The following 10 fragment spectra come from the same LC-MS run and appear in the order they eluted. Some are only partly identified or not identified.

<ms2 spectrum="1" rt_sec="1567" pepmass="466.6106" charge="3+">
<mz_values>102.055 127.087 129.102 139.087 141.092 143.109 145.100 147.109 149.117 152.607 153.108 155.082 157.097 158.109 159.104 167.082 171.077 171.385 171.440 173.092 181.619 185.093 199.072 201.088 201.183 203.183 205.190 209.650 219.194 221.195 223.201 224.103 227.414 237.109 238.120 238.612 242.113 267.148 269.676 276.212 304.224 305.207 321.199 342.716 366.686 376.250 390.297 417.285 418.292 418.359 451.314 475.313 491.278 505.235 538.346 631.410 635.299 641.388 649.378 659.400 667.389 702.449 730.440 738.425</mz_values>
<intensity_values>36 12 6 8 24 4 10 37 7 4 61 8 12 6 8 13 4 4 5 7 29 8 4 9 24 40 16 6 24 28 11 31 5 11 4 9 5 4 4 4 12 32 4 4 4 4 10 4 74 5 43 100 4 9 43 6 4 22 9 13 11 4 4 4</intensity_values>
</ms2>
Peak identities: 451.314 (y1) | 538.346 (y2) | 269.676 (y2^2) | 667.389 (y3) | 738.425 (y4) | 418.292 (b1) | 475.313 (b2) | 659.400 (b4) | 730.440 (b5) | 649.378 (y3-H2O) | 641.388 (b4-H2O) | 390.297 (a1) | 224.103 (int. GPS-H2O) | 242.113 (int. GPS) | 102.055 (imm E)
Possible peptides:
1) [iTRAQ8plex]-LGPSAESK[iTRAQ8plex] selected as M+1 (0.99)
Formula: C47[13C]14H105N15[15N]2O19

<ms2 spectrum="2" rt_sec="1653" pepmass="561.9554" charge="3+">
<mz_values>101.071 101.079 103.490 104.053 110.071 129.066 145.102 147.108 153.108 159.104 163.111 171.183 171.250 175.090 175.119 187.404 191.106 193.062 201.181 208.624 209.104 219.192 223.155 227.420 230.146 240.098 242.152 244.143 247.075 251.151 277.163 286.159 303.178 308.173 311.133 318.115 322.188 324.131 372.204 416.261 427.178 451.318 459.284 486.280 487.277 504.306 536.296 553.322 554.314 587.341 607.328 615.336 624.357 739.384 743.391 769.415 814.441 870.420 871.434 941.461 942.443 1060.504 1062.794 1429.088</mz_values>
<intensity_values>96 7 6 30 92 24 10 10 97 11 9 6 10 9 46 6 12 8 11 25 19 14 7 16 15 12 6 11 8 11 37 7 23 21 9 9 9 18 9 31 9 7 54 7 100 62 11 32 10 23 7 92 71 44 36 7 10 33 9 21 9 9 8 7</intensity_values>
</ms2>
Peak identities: 175.119 (y1) | 303.178 (y2) | 416.261 (y3) | 553.322 (y4) | 277.163 (y4^2) | 624.357 (y5) | 739.384 (y6) | 870.420 (y7) | 941.461 (y8) | 487.277 (b2) | 615.336 (b3) | 743.391 (b4) | 814.441 (b5) | 1060.504 (b7) | 536.296 (y4-NH3) | 607.328 (y5-NH3) | 459.284 (a2) | 587.341 (a3) | 209.104 (int. AH) | 223.155 (int. HL-CO) | 242.152 (int. LQ) | 247.075 (int. MD) | 251.151 (int. HL) | 322.188 (int. AHL) | 324.131 (int. DAH) | 101.071 (imm Q) | 104.053 (imm M) | 110.071 (imm H)
Possible peptides:
1) [iTRAQ8plex]-Q[Ammonia-loss]AQQAMDAHLQR (0.50)
2) [iTRAQ8plex]-QAQ[Ammonia-loss]QAMDAHLQR (0.25)
Localization is not certain.

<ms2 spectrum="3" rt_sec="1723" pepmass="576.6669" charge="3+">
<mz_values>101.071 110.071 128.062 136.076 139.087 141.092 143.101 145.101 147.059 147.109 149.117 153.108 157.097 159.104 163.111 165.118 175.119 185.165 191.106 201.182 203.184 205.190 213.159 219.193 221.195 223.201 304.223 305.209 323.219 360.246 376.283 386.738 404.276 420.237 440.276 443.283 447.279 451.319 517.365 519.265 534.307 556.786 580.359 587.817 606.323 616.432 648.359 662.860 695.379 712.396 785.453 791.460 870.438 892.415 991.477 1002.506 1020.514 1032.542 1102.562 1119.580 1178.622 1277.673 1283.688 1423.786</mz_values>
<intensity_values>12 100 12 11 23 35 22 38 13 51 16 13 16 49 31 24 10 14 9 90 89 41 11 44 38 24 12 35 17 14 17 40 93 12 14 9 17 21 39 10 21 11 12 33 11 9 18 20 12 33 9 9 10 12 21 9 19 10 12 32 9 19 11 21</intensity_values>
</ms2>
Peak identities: 451.319 (y1) | 580.359 (y2) | 695.379 (y3) | 556.786 (y6^2) | 606.323 (y7^2) | 662.860 (y8^2) | 404.276 (b1) | 517.365 (b2) | 616.432 (b3) | 1277.673 (b8) | 376.283 (a1) | 305.209 (cleaved tag)
Possible peptides:
1) [iTRAQ8plex]-VLVSC[Carbamidomethyl]R[Methyl]DEK[iTRAQ8plex] (0.75)
2) [iTRAQ8plex]-VLVSC[Carbamidomethyl]RD[Methyl]EK[iTRAQ8plex] (0.15)
Localization is not certain.

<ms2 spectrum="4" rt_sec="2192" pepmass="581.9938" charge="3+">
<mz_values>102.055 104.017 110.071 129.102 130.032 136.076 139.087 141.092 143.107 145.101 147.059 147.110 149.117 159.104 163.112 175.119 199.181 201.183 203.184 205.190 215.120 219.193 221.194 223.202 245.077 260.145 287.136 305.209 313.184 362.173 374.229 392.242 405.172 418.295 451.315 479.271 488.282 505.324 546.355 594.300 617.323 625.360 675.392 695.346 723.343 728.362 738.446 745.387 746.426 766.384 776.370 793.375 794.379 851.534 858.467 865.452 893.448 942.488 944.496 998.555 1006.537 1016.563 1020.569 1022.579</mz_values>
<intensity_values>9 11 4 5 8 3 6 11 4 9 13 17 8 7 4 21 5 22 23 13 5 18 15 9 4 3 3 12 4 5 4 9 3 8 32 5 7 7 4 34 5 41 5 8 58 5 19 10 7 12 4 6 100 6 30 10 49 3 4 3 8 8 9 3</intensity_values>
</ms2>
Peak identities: 451.315 (y1) | 625.360 (y2) | 313.184 (y2^2) | 738.446 (y3) | 851.534 (y4) | 392.242 (b1) | 479.271 (b2) | 594.300 (b3) | 723.343 (b4) | 794.379 (b5) | 893.448 (b6) | 1006.537 (b7) | 776.370 (b5-H2O) | 695.346 (a4) | 766.384 (a5) | 865.452 (a6) | 245.077 (int. DE) | 102.055 (imm E) | 305.209 (cleaved tag)
Possible peptides:
1) [iTRAQ8plex]-SSDEAVILC[Propionamide]K[iTRAQ8plex] (0.90)
Formula: C61[13C]14H130N18[15N]2O24S

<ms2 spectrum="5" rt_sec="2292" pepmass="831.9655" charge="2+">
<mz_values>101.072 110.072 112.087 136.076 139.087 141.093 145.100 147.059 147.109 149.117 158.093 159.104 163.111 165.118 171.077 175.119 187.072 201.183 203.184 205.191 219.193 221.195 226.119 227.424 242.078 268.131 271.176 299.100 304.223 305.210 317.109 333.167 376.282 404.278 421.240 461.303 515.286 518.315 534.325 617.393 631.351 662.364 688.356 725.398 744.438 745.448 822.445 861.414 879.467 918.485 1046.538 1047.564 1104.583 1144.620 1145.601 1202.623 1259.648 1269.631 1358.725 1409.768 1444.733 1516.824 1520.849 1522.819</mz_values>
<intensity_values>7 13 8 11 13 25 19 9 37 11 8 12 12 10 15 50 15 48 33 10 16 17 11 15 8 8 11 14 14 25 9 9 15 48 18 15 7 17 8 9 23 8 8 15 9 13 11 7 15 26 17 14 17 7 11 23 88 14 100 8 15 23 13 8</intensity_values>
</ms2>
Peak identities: 175.119 (y1) | 631.351 (y7) | 744.438 (y8) | 918.485 (y9) | 1046.538 (y10) | 1145.601 (y11) | 1202.623 (y12) | 1259.648 (y13) | 404.278 (b1) | 461.303 (b2) | 518.315 (b3) | 617.393 (b4) | 745.448 (b5) | 158.093 (y1-NH3) | 271.176 (y2-NH3) | 1358.725 (b12-NH3) | 376.282 (a1) | 101.072 (imm Q) | 112.087 (imm R-NH3) | 305.210 (cleaved tag)
Possible peptides:
1) [iTRAQ8plex]-VGGVQC[Propionamide]LGGTGALR (0.90)
Formula: C63[13C]7H123N22[15N]O21S

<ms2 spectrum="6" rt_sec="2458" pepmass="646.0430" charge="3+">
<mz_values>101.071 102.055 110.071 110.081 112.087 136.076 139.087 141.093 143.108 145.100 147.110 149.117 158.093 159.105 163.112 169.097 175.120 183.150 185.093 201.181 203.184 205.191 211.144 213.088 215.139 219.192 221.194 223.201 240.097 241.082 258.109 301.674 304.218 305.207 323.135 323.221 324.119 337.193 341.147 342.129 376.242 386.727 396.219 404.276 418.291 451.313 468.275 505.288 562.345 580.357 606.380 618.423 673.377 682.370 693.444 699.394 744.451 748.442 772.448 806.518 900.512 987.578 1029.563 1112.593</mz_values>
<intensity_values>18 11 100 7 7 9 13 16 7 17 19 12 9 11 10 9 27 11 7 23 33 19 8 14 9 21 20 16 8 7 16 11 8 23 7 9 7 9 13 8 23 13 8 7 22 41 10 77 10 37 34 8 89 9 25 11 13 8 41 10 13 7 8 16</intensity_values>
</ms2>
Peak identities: 451.313 (y1) | 580.357 (y2) | 693.444 (y3) | 806.518 (y4) | 376.242 (b1) | 505.288 (b2) | 673.377 (b4) | 772.448 (b5) | 900.512 (b6) | 1029.563 (b7) | 562.345 (y2-H2O) | 1112.593 (b8-H2O) | 744.451 (a5) | 396.219 (int. PAVQ) | 101.071 (imm Q) | 102.055 (imm E)
Possible peptides:
1) [iTRAQ8plex]-AEPAVQQ[Deamidated]TLLEK[iTRAQ8plex] (0.80)

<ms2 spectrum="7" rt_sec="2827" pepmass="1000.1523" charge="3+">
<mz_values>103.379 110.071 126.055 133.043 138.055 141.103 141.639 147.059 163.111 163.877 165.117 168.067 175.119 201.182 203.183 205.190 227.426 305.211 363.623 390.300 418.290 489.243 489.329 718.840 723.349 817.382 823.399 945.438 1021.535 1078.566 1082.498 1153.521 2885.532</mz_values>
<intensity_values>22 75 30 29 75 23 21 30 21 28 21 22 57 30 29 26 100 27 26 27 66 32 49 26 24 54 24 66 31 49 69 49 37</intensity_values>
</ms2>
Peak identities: 175.119 (y1) | 489.243 (y4) | 817.382 (y7) | 945.438 (y8) | 1082.498 (y9) | 1153.521 (y10) | 718.840 (y12^2) | 418.290 (b1) | 489.329 (b2) | 823.399 (b4) | 1021.535 (b6) | 1078.566 (b7) | 390.300 (a1) | 110.071 (imm H) | 133.043 (imm C(cam)) | 305.211 (cleaved tag)
Possible peptides:
1) [iTRAQ8plex]-LAC[Propionamide]C[Carbamidomethyl]VVGLC[Carbamidomethyl]GPGPWAHQAQENAER (0.90)
Formula: C120[13C]7H200N39[15N]O38S3

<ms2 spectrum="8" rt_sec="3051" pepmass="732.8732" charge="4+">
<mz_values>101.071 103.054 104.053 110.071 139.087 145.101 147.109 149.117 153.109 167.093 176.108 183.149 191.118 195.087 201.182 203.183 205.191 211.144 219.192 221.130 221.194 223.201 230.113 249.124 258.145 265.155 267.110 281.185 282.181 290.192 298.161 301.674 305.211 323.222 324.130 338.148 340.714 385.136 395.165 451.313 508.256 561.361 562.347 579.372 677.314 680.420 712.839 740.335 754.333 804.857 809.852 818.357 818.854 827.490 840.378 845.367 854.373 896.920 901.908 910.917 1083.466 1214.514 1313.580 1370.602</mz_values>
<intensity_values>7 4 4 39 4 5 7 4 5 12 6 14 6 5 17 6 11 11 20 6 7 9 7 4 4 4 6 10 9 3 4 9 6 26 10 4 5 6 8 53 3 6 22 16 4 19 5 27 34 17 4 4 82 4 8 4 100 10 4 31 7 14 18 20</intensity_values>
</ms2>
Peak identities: 451.313 (y1) | 579.372 (y2) | 290.192 (y2^2) | 680.420 (y3) | 340.714 (y3^2) | 827.490 (y4) | 1083.466 (b7) | 1214.514 (b8) | 1313.580 (b9) | 1370.602 (b10) | 754.333 (b11^2) | 818.854 (b12^2) | 854.373 (b13^2) | 910.917 (b14^2) | 561.361 (y2-H2O) | 562.347 (y2-NH3) | 809.852 (b12-H2O^2) | 845.367 (b13-H2O^2) | 901.908 (b14-H2O^2) | 167.093 (int. GH-CO) | 183.149 (int. LP-CO) | 195.087 (int. GH) | 211.144 (int. LP) | 221.130 (int. TF-CO) | 230.113 (int. TQ) | 249.124 (int. TF) | 267.110 (int. HE) | 282.181 (int. ALP) | 324.130 (int. GHE) | 338.148 (int. HEA) | 395.165 (int. GHEA) | 101.071 (imm Q) | 104.053 (imm M) | 110.071 (imm H) | 305.211 (cleaved tag)
Possible peptides:
1) [iTRAQ8plex]-Q[Ammonia-loss]GDTFSC[Carbamidomethyl]MVGHEALPLAFTQK[iTRAQ8plex] (0.65)

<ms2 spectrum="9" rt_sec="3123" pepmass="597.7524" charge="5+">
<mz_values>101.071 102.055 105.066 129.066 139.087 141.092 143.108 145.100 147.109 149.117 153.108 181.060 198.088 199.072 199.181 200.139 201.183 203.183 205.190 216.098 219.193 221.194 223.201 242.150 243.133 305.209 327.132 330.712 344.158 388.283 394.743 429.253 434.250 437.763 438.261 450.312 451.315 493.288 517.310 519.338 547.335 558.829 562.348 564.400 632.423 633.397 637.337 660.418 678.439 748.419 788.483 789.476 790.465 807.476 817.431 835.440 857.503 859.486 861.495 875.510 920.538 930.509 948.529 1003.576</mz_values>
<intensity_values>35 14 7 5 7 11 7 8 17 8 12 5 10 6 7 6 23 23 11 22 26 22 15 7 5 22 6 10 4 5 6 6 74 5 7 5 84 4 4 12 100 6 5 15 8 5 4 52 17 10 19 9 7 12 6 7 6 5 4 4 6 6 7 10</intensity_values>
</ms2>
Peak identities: 451.315 (y1) | 564.400 (y2) | 678.439 (y3) | 807.476 (y4) | 434.250 (b1) | 547.335 (b2) | 660.418 (b3) | 788.483 (b4) | 875.510 (b5) | 1003.576 (b6) | 789.476 (y4-H2O) | 790.465 (y4-NH3) | 857.503 (b5-H2O) | 519.338 (a2) | 632.423 (a3) | 198.088 (int. QS-H2O) | 216.098 (int. QS) | 242.150 (int. LQ) | 243.133 (int. IE) | 562.348 (int. EK[iTRAQ8plex]) | 101.071 (imm Q) | 102.055 (imm E) | 305.209 (cleaved tag)
Possible peptides:
1) [iTRAQ8plex]-ELLQSQLAEK[iTRAQ8plex]DSLIENLK[iTRAQ8plex] selected as M+1 (0.99)
Formula: C111[13C]21H227N32[15N]3O41

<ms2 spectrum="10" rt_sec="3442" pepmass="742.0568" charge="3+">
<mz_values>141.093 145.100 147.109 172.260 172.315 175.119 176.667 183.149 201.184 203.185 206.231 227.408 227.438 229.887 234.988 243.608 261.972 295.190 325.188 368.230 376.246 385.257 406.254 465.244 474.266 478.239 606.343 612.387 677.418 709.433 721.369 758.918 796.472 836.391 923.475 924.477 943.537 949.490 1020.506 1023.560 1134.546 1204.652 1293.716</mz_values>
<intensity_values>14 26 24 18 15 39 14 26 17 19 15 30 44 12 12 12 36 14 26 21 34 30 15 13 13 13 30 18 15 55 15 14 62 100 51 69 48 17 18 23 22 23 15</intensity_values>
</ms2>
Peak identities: 175.119 (y1) | 385.257 (y3) | 612.387 (y5) | 709.433 (y6) | 796.472 (y7) | 943.537 (y8) | 1204.652 (y10) | 376.246 (b1) | 606.343 (b3) | 721.369 (b4) | 836.391 (b5) | 949.490 (b6) | 1020.506 (b7) | 1134.546 (b8) | 368.230 (y3-NH3) | 325.188 (int. PLN)
Possible peptides:
1) [iTRAQ8plex]-ATEN[Deamidated]DIANFFSPLNPIR (0.99)
Formula: C93[13C]7H154N25[15N]O31

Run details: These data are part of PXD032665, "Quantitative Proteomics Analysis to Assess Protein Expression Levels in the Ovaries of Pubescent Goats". Organism of origin: Capra hircus. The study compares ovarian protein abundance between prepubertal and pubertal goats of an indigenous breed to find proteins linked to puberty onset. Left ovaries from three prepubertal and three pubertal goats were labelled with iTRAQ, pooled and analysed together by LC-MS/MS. Conditions of this sample: strain: Anhui white goat; material: ovary; itraq mix: prepubertal and pubertal ovaries. Enzyme: trypsin. Acquired on Q Exactive HF.